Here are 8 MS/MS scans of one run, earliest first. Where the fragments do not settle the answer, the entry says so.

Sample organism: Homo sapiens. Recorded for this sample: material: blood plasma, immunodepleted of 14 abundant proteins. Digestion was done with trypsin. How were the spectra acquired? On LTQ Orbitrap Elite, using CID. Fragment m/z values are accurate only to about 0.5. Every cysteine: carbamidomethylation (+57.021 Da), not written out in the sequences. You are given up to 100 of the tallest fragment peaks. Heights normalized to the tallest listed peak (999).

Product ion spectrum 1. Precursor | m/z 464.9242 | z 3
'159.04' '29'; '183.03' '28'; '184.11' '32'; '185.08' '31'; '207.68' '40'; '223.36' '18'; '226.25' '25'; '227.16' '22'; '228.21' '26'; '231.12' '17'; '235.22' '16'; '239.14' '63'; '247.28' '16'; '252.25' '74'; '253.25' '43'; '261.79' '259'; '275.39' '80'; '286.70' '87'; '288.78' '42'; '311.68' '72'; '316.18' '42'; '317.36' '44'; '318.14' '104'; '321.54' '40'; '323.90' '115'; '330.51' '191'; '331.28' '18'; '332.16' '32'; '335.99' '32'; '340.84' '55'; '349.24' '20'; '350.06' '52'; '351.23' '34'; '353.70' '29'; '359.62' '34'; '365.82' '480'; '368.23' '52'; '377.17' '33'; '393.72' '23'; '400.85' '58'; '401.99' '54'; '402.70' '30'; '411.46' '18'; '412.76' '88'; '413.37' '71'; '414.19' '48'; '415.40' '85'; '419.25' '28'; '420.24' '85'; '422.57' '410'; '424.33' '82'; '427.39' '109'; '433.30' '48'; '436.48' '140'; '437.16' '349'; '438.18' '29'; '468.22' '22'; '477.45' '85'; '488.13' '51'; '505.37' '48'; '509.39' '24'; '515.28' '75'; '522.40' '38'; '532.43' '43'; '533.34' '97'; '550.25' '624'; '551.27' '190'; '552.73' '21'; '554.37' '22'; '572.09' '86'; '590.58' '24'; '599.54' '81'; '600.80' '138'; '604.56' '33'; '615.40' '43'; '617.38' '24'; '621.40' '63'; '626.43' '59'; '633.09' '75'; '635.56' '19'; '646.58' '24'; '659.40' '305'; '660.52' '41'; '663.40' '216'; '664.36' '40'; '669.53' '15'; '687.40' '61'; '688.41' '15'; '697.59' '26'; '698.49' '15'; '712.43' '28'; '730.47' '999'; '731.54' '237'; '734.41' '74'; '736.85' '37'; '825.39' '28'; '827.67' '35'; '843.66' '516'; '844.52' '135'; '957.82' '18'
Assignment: NHNALLAS(-h2o)LTTQK, probability 0.35; NHNALLASLT(-h2o)TQK, probability 0.30; NHNALLASLTT(-h2o)QK, probability 0.10
Ion assignments, assuming the first:
| m/z | ion |
|---|---|
| 275.39 | y(2) |
| 477.45 | y(4) |
| 659.40 | y(6) |
| 330.51 | y(6)++ |
| 730.47 | y(7) |
| 365.82 | y(7)++ |
| 843.66 | y(8) |
| 422.57 | y(8)++ |
| 427.39 | y(12)+++ |
| 252.25 | b(2) |
| 437.16 | b(4) |
| 550.25 | b(5) |
| 663.40 | b(6) |
| 734.41 | b(7) |
| 420.24 | b(4)-NH3 |
| 533.34 | b(5)-NH3 |
| 438.18 | b(4) iso1 |
| 551.27 | b(5) iso1 |
| 660.52 | y(6) iso1 |
| 664.36 | b(6) iso1 |
| 731.54 | y(7) iso1 |
| 844.52 | y(8) iso1 |

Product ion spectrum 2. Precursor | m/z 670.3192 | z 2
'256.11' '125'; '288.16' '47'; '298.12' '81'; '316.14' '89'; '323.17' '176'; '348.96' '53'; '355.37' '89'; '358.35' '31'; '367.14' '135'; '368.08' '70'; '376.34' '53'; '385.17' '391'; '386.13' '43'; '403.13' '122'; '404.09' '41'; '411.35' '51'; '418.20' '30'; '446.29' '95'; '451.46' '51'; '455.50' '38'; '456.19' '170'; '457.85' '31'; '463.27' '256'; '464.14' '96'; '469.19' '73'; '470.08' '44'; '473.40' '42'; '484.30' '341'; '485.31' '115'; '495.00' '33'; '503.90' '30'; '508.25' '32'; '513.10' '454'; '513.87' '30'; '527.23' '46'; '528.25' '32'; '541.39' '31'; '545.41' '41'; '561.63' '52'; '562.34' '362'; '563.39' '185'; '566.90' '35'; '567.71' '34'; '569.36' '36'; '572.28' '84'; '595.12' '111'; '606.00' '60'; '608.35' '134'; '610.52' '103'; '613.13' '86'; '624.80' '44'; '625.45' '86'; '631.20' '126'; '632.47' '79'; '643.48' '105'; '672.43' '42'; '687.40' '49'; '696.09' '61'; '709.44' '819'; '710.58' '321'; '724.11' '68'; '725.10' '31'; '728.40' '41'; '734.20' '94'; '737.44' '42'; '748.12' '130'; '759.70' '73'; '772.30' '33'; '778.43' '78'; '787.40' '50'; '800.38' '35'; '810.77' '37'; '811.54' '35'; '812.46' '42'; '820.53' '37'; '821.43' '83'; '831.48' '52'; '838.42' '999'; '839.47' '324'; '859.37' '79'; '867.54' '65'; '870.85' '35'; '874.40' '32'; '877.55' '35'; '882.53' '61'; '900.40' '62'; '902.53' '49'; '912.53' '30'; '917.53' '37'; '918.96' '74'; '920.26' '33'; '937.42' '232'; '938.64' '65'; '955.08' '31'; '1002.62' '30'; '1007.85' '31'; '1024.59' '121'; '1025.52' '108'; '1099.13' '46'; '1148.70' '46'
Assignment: (fo)-TGESVEFVCKR, probability 0.90
PTMs: formylation on the N-terminus
Elemental formula: C56H90N16O20S
Monoisotopic mass: 1338.6238 Da
Cleavages seen: 6 of 10
Protein match: Complement factor H (CFH, P08603)
Order not fixed by the main ion series: T1-E3, C9-R11
Ion assignments:
| m/z | ion |
|---|---|
| 463.27 | y(3) |
| 562.34 | y(4) |
| 709.44 | y(5) |
| 355.37 | y(5)++ |
| 838.42 | y(6) |
| 937.42 | y(7) |
| 1024.59 | y(8) |
| 513.10 | y(8)++ |
| 316.14 | b(3) |
| 403.13 | b(4) |
| 631.20 | b(6) |
| 778.43 | b(7) |
| 877.55 | b(8) |
| 446.29 | y(3)-NH3 |
| 821.43 | y(6)-NH3 |
| 298.12 | b(3)-H2O |
| 385.17 | b(4)-H2O |
| 484.30 | b(5)-H2O |
| 859.37 | b(8)-H2O |
| 288.16 | a(3) |
| 404.09 | b(4) iso1 |
| 464.14 | y(3) iso1 |
| 485.31 | b(5)-H2O iso1 |
| 710.58 | y(5) iso1 |
| 839.47 | y(6) iso1 |

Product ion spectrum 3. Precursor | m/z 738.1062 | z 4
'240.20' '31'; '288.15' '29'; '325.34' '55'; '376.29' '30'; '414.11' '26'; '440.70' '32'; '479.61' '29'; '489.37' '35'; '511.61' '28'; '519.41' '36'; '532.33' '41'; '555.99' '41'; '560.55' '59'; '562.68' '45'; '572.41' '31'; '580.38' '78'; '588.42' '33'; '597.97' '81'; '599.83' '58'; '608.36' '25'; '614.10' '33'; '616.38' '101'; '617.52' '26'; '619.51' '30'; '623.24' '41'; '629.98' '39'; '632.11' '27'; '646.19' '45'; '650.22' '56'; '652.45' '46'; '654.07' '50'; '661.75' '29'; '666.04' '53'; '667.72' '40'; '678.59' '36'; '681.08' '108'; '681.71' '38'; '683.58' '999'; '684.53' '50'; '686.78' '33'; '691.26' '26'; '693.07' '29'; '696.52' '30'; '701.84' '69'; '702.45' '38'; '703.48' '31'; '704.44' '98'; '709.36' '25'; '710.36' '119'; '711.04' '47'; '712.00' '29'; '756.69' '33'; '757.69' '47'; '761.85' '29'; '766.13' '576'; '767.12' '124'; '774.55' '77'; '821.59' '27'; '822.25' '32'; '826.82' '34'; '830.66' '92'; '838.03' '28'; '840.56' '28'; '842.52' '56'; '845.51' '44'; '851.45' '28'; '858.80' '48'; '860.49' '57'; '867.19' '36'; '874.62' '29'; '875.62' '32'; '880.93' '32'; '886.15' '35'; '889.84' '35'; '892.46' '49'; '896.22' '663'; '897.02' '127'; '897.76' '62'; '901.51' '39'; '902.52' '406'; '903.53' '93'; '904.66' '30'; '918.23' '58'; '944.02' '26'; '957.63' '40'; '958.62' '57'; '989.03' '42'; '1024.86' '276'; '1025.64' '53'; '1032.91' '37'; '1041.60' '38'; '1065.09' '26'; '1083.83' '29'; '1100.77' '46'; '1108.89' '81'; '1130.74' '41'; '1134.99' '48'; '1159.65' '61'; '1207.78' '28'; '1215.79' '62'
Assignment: IHYTSTAQPCPYPMAPPN(deam)GHVSPVQAK, probability 0.60; IHYTSTAQPCPYPMAPPNGHVSPVQ(deam)AK, probability 0.10
Ion assignments, assuming the first:
| m/z | ion |
|---|---|
| 616.38 | y(12)++ |
| 766.13 | y(15)++ |
| 896.22 | y(17)++ |
| 597.97 | y(17)+++ |
| 1024.86 | y(19)++ |
| 683.58 | y(19)+++ |
| 774.55 | b(7) |
| 902.52 | b(8) |
| 1159.65 | b(10) |
| 710.36 | b(12)++ or y(7)-H2O |
| 903.53 | b(8) iso1 |

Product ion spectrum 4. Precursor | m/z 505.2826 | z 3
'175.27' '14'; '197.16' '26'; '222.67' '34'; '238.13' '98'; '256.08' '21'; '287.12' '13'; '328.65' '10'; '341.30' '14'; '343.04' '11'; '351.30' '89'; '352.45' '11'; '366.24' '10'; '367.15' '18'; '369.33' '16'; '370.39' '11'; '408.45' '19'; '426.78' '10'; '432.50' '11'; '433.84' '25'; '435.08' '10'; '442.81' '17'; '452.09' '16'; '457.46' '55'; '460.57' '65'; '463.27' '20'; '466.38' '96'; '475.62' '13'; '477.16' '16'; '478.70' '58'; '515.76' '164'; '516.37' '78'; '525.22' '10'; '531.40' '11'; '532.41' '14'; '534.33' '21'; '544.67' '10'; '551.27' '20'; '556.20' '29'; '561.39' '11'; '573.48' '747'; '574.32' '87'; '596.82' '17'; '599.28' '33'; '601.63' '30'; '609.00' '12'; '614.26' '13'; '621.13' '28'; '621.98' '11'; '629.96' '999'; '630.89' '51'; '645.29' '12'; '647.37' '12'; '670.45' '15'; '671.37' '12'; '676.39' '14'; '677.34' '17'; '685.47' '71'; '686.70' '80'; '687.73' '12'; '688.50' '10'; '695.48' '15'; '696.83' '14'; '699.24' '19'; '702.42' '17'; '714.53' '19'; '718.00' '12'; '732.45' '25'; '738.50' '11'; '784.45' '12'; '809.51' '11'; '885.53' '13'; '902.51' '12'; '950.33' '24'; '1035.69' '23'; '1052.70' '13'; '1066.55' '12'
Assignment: (fo)-VKIDQTVEELRR, probability 0.85
PTMs: formylation on the N-terminus
Elemental formula: C64H112N20O22
Monoisotopic mass: 1512.8260 Da
Cleavages seen: 3 of 11
Protein match: Apolipoprotein A-IV (APOA4, P06727)
Order not fixed by the main ion series: V1-K2, I3-D4, Q5-E9, L10-R12
Ion assignments:
| m/z | ion |
|---|---|
| 222.67 | y(3)++ |
| 515.76 | y(8)++ |
| 629.96 | y(10)++ |
| 256.08 | b(2) |
| 238.13 | b(2)-H2O |
| 351.30 | b(3)-H2O |
| 466.38 | b(4)-H2O |
| 573.48 | y(4) or y(9)++ |
| 352.45 | b(3)-H2O iso1 |

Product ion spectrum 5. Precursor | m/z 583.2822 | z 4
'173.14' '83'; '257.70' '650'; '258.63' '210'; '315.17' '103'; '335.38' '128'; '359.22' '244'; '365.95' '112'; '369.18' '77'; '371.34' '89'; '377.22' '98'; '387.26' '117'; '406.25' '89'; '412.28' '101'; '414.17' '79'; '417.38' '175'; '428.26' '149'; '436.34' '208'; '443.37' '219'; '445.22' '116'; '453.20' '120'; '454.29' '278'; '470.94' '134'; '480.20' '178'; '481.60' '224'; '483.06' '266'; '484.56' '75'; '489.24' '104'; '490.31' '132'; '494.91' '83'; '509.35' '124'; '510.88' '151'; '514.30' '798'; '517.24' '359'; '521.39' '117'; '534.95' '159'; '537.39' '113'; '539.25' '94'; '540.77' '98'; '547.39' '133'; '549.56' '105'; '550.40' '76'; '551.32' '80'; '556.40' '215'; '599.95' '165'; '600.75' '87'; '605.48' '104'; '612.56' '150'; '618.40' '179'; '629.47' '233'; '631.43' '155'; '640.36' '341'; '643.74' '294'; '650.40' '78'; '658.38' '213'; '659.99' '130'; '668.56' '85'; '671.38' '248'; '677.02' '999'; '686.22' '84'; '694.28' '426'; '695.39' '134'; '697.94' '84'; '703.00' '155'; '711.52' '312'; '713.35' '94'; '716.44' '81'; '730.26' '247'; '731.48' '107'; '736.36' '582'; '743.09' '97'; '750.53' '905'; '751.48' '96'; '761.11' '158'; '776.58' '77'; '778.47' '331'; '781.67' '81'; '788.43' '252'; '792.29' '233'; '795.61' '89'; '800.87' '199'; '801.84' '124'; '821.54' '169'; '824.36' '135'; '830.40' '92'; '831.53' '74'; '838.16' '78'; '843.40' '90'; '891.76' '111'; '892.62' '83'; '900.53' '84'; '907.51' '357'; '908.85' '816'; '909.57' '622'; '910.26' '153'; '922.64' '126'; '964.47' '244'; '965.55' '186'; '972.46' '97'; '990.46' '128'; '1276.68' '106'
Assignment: (fo)-NPDRELRPWCFTTDPNKR, probability 0.85
PTMs: formylation on the N-terminus
Elemental formula: C100H152N32O31S
Monoisotopic mass: 2329.1022 Da
Cleavages seen: 8 of 17
Protein match: Plasminogen (PLG, P00747)
Order not fixed by the main ion series: N1-E5, P8-F11, N16-R18
Ion assignments:
| m/z | ion |
|---|---|
| 417.38 | y(3) |
| 514.30 | y(4) |
| 257.70 | y(4)++ |
| 629.47 | y(5) |
| 365.95 | y(6)++ |
| 711.52 | y(11)++ |
| 640.36 | b(5) |
| 377.22 | b(6)++ |
| 909.57 | b(7) |
| 750.53 | b(11)++ |
| 800.87 | b(12)++ |
| 908.85 | b(14)++ |
| 736.36 | b(6)-NH3 |
| 677.02 | b(10)++ or b(16)+++ |
| 730.26 | y(17)+++ or y(6) |

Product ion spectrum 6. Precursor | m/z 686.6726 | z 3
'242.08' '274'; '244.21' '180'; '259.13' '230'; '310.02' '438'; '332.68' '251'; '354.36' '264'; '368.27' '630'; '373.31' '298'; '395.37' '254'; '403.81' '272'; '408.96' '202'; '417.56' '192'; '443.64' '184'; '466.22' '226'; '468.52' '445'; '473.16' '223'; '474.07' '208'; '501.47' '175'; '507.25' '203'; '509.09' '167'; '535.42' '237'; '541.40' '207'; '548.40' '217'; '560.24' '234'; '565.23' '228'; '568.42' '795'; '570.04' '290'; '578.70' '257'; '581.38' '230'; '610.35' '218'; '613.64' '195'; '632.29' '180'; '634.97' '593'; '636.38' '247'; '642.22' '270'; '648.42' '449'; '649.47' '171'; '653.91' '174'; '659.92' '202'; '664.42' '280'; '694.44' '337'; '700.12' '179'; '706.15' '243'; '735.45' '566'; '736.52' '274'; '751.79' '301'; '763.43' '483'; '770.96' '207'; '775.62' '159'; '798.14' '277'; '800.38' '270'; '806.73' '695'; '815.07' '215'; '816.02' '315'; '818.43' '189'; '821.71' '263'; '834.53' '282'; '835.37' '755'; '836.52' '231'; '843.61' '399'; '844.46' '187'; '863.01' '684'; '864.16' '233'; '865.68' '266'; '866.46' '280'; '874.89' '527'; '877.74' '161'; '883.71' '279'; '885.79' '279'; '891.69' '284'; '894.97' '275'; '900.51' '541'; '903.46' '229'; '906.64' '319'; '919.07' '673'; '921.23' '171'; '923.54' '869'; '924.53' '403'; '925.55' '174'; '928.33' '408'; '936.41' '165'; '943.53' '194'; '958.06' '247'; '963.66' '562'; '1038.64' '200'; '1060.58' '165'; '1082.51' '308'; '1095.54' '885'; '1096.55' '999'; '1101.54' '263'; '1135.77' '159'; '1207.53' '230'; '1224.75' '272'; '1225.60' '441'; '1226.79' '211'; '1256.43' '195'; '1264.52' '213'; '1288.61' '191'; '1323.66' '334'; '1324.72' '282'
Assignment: (fo)-QLKEHAVEGDCDFQLLK, probability 0.90
PTMs: formylation on the N-terminus
Elemental formula: C89H140N24O30S
Monoisotopic mass: 2056.9888 Da
Cleavages seen: 12 of 16
Protein match: Alpha-2-HS-glycoprotein (AHSG, P02765)
Order not fixed by the main ion series: K3-H5, L15-K17
Ion assignments:
| m/z | ion |
|---|---|
| 373.31 | y(3) |
| 501.47 | y(4) |
| 648.42 | y(5) |
| 763.43 | y(6) |
| 923.54 | y(7) |
| 1038.64 | y(8) |
| 1095.54 | y(9) |
| 548.40 | y(9)++ |
| 1323.66 | y(11) |
| 894.97 | y(15)++ |
| 634.97 | y(16)+++ |
| 664.42 | b(5) |
| 332.68 | b(5)++ |
| 735.45 | b(6) |
| 368.27 | b(6)++ |
| 834.53 | b(7) |
| 963.66 | b(8) |
| 568.42 | b(10)++ |
| 843.61 | b(14)++ |
| 636.38 | a(5) |
| 649.47 | y(5) iso1 |
| 736.52 | b(6) iso1 |
| 924.53 | y(7) iso1 |
| 1324.72 | y(11) iso1 |

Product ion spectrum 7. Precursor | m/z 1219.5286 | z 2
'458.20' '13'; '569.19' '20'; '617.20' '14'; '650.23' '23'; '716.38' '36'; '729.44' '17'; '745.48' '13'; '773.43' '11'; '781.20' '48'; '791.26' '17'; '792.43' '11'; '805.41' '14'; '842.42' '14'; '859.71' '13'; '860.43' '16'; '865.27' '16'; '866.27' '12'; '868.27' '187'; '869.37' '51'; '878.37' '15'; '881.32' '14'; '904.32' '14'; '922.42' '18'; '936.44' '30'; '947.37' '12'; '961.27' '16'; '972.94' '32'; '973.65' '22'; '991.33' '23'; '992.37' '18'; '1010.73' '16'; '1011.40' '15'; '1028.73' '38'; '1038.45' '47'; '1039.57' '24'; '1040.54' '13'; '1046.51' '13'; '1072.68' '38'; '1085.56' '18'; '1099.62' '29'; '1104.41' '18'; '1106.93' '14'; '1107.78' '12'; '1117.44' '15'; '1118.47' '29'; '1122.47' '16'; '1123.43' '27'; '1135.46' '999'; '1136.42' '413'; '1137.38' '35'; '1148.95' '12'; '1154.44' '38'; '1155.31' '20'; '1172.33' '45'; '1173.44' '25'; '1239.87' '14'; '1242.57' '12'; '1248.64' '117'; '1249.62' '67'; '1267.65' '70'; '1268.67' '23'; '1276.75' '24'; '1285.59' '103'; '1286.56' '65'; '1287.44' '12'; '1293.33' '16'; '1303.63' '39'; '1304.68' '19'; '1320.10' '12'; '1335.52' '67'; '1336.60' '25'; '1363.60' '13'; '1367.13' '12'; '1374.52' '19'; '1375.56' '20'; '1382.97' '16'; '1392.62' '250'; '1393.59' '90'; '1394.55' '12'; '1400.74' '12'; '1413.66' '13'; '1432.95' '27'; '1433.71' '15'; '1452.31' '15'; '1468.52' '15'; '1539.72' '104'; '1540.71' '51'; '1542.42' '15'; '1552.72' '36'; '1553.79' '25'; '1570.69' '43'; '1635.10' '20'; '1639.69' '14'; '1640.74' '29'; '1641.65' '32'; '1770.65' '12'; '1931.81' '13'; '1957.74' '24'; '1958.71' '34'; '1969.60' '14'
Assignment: MYSVN(-nh3)GYTFGSLPGLSMCAEDR, probability 0.65
Ion assignments:
| m/z | ion |
|---|---|
| 650.23 | y(5) |
| 868.27 | y(7) |
| 1038.45 | y(9) |
| 1135.46 | y(10) |
| 1248.64 | y(11) |
| 1335.52 | y(12) |
| 1392.62 | y(13) |
| 1539.72 | y(14) |
| 1957.74 | y(18) |
| 1072.68 | y(20)++ |
| 1303.63 | b(12) |
| 1570.69 | b(15) |
| 1118.47 | y(10)-NH3 |
| 1375.56 | y(13)-NH3 |
| 1172.33 | b(11)-H2O |
| 1285.59 | b(12)-H2O |
| 1552.72 | b(15)-H2O |
| 869.37 | y(7) iso1 |
| 1039.57 | y(9) iso1 |
| 1136.42 | y(10) iso1 |
| 1249.62 | y(11) iso1 |
| 1304.68 | b(12) iso1 |
| 1336.60 | y(12) iso1 |
| 1393.59 | y(13) iso1 |
| 1540.71 | y(14) iso1 |
| 1958.71 | y(18) iso1 |

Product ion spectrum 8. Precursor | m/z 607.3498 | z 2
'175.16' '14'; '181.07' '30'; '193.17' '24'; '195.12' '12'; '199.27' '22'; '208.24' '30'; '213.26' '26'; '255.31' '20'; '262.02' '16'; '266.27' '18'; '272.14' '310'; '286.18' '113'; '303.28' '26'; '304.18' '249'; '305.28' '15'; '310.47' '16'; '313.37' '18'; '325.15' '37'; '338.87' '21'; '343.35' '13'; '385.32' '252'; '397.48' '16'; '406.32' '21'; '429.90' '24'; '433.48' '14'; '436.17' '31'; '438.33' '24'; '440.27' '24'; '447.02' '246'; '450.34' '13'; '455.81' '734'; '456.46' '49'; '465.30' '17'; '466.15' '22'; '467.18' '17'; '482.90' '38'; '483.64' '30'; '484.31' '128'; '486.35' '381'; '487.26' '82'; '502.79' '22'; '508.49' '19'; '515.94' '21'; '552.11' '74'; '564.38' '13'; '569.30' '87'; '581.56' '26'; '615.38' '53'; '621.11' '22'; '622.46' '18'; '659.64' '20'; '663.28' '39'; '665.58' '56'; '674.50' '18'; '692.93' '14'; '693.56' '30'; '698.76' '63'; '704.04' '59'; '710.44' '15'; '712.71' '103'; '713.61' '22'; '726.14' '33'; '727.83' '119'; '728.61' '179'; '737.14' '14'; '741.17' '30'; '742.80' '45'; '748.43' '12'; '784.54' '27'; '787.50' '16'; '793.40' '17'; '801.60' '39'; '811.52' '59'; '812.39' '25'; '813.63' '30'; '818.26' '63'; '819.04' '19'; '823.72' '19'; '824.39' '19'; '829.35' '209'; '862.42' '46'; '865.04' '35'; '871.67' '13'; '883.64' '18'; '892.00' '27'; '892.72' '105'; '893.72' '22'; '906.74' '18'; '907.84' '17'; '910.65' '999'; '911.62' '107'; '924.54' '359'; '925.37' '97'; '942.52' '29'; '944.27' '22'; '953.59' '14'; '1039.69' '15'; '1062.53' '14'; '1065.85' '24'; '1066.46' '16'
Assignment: (fo)-FQPTLLTLPR, probability 0.80
Ion assignments:
| m/z | ion |
|---|---|
| 272.14 | y(2) |
| 385.32 | y(3) |
| 486.35 | y(4) |
| 712.71 | y(6) |
| 813.63 | y(7) |
| 910.65 | y(8) |
| 455.81 | y(8)++ |
| 304.18 | b(2) |
| 615.38 | b(5) |
| 728.61 | b(6) |
| 829.35 | b(7) |
| 942.52 | b(8) |
| 581.56 | y(5)-H2O |
| 892.72 | y(8)-H2O |
| 447.02 | y(8)-H2O++ |
| 286.18 | b(2)-H2O |
| 484.31 | b(4)-H2O |
| 811.52 | b(7)-H2O |
| 924.54 | b(8)-H2O |
| 487.26 | y(4) iso1 |
| 713.61 | y(6) iso1 |
| 911.62 | y(8) iso1 |
| 925.37 | b(8)-H2O iso1 |